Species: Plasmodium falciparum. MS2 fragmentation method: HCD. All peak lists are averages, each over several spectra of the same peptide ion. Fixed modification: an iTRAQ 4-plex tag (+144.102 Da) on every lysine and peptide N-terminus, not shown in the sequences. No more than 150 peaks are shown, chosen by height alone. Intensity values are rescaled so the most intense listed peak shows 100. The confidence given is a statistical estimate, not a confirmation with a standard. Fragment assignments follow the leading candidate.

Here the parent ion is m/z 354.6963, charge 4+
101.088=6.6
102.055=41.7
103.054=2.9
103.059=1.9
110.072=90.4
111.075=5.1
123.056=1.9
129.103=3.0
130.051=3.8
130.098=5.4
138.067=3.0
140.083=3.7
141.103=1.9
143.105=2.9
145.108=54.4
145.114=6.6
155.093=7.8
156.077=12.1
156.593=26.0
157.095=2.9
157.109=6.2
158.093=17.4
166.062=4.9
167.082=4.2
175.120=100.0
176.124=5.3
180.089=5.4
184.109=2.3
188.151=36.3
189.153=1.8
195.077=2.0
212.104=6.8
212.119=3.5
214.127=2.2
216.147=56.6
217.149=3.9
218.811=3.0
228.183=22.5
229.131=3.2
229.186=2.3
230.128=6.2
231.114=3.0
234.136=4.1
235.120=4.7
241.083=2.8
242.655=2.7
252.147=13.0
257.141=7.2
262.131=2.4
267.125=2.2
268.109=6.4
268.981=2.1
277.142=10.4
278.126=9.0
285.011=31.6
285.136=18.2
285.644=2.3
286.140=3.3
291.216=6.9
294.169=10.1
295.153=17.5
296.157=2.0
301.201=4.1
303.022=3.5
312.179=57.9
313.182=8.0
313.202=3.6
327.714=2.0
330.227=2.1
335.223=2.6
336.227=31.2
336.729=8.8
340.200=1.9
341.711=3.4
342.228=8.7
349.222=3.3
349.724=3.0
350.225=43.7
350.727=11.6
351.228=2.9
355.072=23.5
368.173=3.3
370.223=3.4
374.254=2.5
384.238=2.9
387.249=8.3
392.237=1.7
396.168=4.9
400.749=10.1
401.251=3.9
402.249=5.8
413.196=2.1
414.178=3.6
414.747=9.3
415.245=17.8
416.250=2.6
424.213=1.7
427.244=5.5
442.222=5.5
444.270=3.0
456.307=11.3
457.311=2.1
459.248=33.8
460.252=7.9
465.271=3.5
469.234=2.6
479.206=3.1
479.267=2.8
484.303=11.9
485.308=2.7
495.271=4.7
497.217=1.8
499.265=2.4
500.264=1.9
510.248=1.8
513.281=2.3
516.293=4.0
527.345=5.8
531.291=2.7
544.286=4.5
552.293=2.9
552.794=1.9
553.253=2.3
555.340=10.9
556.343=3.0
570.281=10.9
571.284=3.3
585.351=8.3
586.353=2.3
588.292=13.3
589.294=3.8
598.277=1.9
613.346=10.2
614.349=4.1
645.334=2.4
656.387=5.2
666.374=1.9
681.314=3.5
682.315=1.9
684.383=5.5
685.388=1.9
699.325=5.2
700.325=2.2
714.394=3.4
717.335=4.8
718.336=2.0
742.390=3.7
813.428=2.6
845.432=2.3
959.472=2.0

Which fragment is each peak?
175.120 is y1 +R | 312.179 is y2 +H | 156.593 is y2(2+) | 459.248 is y3 +F | 230.128 is y3(2+) | 588.292 is y4 +E | 717.335 is y5 +E | 495.271 is y6(2+) +K | 552.293 is y7(2+) +N | 216.147 is b1 +A | 313.202 is b2 +P | 427.244 is b3 +N | 350.225 is b4(2+) +K | 414.747 is b5(2+) +E | 479.267 is b6(2+) +E | 157.109 is y1-18 | 158.093 is y1-17 | 294.169 is y2-18 | 295.153 is y2-17 | 442.222 is y3-17 | 570.281 is y4-18 | 285.644 is y4-18(2+) | 699.325 is y5-18 | 341.711 is b4-17(2+) | 544.286 is b7-17(2+) | 188.151 is a1 | 184.109 is internal PN-28 | 212.104 is internal PN | 257.141 is internal FH-28 | 285.136 is internal FH | 374.254 is internal KE-28 | 384.238 is internal KE-18 | 387.249 is internal NK | 396.168 is internal EFH-18 | 402.249 is internal KE | 414.178 is internal EFH | 484.303 is internal PNK | 513.281 is internal KEE-18 | 516.293 is internal NKE | 531.291 is internal KEE | 613.346 is internal PNKE | 645.334 is internal NKEE | 742.390 is internal PNKEE | 102.055 is E immonium | 110.072 is H immonium | 145.108 is intact tag | 103.059 is E immonium isotope | 111.075 is H immonium isotope | 157.095 is y2(2+) isotope | 176.124 is y1 isotope | 189.153 is a1 isotope | 217.149 is b1 isotope | 286.140 is internal FH isotope | 296.157 is y2-17 isotope | 313.182 is y2 isotope | 350.727 is b4(2+) isotope | 351.228 is b4(2+) 2nd isotope | 460.252 is y3 isotope | 485.308 is internal PNK isotope | 552.794 is y7(2+) isotope | 571.284 is y4-18 isotope | 589.294 is y4 isotope | 614.349 is internal PNKE isotope | 700.325 is y5-18 isotope | 718.336 is y5 isotope

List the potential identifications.
APNKEEFHR
Conf.: very strong, 99%